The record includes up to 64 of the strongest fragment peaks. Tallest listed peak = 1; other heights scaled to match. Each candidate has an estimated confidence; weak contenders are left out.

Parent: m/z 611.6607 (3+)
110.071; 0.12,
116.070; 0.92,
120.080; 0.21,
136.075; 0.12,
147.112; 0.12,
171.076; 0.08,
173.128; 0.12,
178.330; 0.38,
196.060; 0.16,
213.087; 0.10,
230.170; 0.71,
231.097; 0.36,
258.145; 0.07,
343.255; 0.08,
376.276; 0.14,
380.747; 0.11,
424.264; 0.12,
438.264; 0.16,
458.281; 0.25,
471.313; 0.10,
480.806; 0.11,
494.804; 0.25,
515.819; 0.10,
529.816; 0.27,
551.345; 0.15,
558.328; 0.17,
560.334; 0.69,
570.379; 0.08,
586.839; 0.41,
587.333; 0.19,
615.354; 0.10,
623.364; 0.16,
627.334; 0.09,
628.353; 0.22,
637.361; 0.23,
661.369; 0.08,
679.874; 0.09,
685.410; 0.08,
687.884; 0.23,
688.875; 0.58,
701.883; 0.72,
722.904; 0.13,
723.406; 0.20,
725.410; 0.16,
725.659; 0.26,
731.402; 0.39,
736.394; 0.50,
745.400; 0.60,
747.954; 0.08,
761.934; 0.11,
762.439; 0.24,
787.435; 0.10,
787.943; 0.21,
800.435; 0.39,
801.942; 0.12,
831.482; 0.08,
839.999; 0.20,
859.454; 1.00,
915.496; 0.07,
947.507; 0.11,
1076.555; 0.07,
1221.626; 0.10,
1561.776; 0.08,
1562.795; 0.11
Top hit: [TMT6plex]-LDENK[TMT6plex]GGTESLDP (high)
Formula: C72[13C]8H131N17[15N]2O29 | Monoisotopic mass: 1831.9569 Da | Error: +1.8 ppm | Explained intensity: 45% | Cleavages seen: 10 of 12 | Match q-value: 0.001 | Protein match: Chromatin assembly factor 1 subunit B (CHAF1B, Q13112) | Location: 547-559 | Species: Homo sapiens
Assignments: b12 2+ 859.454, y1 116.070, b9 2+ 701.883, intact tag 230.170, b10 2+ 745.400, b10-H2O 2+ 736.394, b7 2+ 586.839, y2 231.097, b5 2+ 529.816, b2 458.281, b8 2+ 637.361, b8-H2O 2+ 628.353, b6 2+ 558.328, b11 2+ 801.942, y2-H2O 213.087, b1 343.255

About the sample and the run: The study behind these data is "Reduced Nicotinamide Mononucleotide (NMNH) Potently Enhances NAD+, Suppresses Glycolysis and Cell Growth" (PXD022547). Organism: Homo sapiens. Recorded for this sample: material: cultured cells. The digest was prepared with trypsin. Acquisition: HCD on Orbitrap Fusion Lumos.